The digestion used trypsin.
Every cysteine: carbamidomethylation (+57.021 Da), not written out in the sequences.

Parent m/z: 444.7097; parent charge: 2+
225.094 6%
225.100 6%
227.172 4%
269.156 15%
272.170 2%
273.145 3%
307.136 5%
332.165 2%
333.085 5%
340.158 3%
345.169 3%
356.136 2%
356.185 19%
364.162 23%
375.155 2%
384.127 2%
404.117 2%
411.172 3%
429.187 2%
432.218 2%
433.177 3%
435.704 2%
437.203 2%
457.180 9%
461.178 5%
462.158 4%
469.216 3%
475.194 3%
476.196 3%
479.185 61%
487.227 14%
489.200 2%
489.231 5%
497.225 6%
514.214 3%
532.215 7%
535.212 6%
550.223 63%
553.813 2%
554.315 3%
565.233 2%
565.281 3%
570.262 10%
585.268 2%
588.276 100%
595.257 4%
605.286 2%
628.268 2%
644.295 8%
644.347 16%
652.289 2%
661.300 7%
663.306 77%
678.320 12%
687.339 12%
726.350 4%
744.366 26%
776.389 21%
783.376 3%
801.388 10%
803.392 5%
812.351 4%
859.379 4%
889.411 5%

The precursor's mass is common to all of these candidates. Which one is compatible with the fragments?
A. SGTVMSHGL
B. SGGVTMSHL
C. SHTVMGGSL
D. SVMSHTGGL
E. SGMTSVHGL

Selected: B, SGGVTMSHL.

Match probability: 0.99
Marked peaks: 269.156: y2 | 356.136: MSH internal | 356.185: y3 | 435.704: precursor-H2O++ | 457.180: TMSH internal | 469.216: y4-H2O | 487.227: y4 | 570.262: y5-H2O | 588.276: y5 | 687.339: y6 | 726.350: y7-H2O | 744.366: y7 | 783.376: y8-H2O | 801.388: y8